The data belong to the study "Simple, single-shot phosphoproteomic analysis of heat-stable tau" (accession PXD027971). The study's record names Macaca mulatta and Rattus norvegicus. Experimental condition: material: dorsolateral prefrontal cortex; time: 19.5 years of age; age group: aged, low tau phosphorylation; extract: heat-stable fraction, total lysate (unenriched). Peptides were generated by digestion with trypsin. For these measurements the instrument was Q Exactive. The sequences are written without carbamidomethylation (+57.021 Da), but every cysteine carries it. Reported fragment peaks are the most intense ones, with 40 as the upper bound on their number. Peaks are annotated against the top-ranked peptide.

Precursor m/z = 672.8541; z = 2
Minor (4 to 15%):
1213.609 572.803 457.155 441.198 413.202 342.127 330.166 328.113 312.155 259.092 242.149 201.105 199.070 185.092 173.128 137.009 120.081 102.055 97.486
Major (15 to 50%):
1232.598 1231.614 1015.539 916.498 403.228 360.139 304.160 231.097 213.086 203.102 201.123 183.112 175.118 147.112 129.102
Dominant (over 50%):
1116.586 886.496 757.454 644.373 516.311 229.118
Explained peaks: y(1) +R (175.12) | y(2) +E (304.16) | y(3) +V (403.23) | y(4) +L (516.31) | y(5) +Q (644.37) | y(6) +L (757.45) | y(7) +E (886.50) | y(8) +E (1015.54) | y(9) +T (1116.59) | y(10) +D (1231.61) | b(2) +LD (229.12) | b(3) +T (330.17) | y(10)-H2O (1213.61) | b(3)-H2O (312.16) | b(4)-H2O (441.20) | a(2) (201.12) | internal TE-CO (203.10) | internal TE-H2O (213.09) | internal TE (231.10) | internal LQ (242.15) | internal EE (259.09) | internal TEE-H2O (342.13) | internal TEE (360.14) | imm(E) (102.06)
Ranked matches:
  LDTEELQLVER	99%
Mods: none
Molecular formula: C57H97N15O22
Explained intensity: 81%
Bonds covered: 10 of 10